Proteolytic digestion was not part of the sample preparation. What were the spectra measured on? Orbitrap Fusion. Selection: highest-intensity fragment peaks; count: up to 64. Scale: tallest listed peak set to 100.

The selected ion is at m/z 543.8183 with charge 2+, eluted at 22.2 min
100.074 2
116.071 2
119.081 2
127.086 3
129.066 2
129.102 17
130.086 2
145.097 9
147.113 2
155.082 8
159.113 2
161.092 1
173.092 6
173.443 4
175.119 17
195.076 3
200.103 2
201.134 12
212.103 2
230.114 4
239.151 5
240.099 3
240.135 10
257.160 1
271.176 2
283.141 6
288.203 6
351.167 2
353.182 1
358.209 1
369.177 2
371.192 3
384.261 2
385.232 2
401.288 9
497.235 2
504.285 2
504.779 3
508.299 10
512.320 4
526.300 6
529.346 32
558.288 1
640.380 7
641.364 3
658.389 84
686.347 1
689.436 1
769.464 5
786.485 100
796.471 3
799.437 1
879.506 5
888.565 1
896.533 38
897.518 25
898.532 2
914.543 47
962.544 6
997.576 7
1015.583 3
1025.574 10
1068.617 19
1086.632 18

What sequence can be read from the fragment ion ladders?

With m/z 543.8183 and charge 2+, the precursor has a neutral mass of 1085.622 Da.

Here is the y series, read from the C-terminus and starting from water plus a proton (19.018):
y1 175.119: +156.101 = R
y2 288.203: +113.084 = L/I
y3 401.288: +113.085 = L/I
y4 529.346: +128.058 = Q
y5 658.389: +129.043 = E
y6 786.485: +128.096 = K
y7 914.543: +128.058 = Q
y8 1015.583: +101.040 = T
MH+ minus the last y ion: 71.05 = A

b ladder, read from the N-terminal end, beginning with a proton (1.007):
b2 173.092: +172.085 = perhaps A + T (order unknown)
b 558.288: +385.196 = unidentified residues
b 686.347: +128.059 = Q
b 799.437: +113.090 = L/I
From: last b ion; to: whole peptide (MH+ - H2O); difference: 269.18 = perhaps L/I + R (order unknown)

Spectrum assigned to ATQKEQLLR (calc. 1085.619 Da). The masses do not tell L from I, so that choice is not read from the ladders.

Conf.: very strong
What each peak is:
| m/z | ion |
|---|---|
| 145.10 | a2 |
| 155.08 | b2-H2O |
| 173.09 | b2 |
| 175.12 | y1 |
| 212.10 | internal-TQ-H2O |
| 230.11 | internal-TQ |
| 257.16 | internal-QK |
| 271.18 | y2-NH3 |
| 283.14 | b3-H2O |
| 288.20 | y2 |
| 353.18 | internal-EQL-H2O |
| 358.21 | internal-TQK |
| 371.19 | internal-EQL |
| 384.26 | y3-NH3 |
| 385.23 | y6-NH3++ |
| 401.29 | y3 |
| 508.30 | y8++ |
| 512.32 | y4-NH3 |
| 529.35 | y4 |
| 558.29 | b5 |
| 640.38 | y5-H2O |
| 641.36 | y5-NH3 |
| 658.39 | y5 |
| 686.35 | b6 |
| 769.46 | y6-NH3 |
| 786.49 | y6 |
| 799.44 | b7 |
| 896.53 | y7-H2O |
| 897.52 | y7-NH3 |
| 914.54 | y7 |
| 997.58 | y8-H2O |
| 1015.58 | y8 |
| 1086.63 | parent |